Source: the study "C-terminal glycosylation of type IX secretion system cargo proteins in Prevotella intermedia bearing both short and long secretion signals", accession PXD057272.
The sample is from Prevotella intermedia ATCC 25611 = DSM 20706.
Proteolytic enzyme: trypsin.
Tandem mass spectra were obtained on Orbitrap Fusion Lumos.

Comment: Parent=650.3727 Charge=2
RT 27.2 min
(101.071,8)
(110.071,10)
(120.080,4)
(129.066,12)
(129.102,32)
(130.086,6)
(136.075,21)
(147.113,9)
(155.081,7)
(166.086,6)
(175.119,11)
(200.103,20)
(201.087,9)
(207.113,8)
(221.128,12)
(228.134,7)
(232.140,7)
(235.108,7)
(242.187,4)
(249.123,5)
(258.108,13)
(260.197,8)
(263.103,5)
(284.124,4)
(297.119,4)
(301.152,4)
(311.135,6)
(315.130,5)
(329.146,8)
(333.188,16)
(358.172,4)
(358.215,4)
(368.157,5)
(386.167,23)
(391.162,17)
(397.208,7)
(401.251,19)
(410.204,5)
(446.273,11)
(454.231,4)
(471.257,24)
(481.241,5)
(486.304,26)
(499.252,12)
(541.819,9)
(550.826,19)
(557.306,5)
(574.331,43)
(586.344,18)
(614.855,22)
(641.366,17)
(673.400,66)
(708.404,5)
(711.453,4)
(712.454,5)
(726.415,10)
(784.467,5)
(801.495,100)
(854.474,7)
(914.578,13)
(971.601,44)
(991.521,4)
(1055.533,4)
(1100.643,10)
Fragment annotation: y1 +R at 175.119; y2 +G at 232.140; y3 +T at 333.188; y4 +I at 446.273; y5 +Q at 574.331; y6 +V at 673.400; y7 +K at 801.495; y7 2+ at 401.251; y8 +I at 914.578; y9 +G at 971.601; y9 2+ at 486.304; y10 +E at 1100.643; y10 2+ at 550.826; y11 2+ +A at 586.344; y12 2+ +G at 614.855; b2 +AG at 129.066; b3 +A at 200.103; b4 +E at 329.146; b5 +G at 386.167; b6 +I at 499.252; b8 +KV at 726.415; b9 +Q at 854.474; y5-NH3 at 557.306; y7-NH3 at 784.467; y10-H2O 2+ at 541.819; b4-H2O at 311.135; b5-H2O at 368.157; b6-H2O at 481.241; b8-H2O at 708.404; a2 at 101.071; a4 at 301.152; a5 at 358.172; a6 at 471.257; p-H2O 2+ at 641.366; internal AE at 201.087; internal VQ at 228.134; internal IK at 242.187; internal GAE at 258.108; internal GAEG at 315.130
Hits:
- AGAEGIKVQITGR [0.99]
Share of listed intensity explained: 76%
Bonds covered: 12 of 12
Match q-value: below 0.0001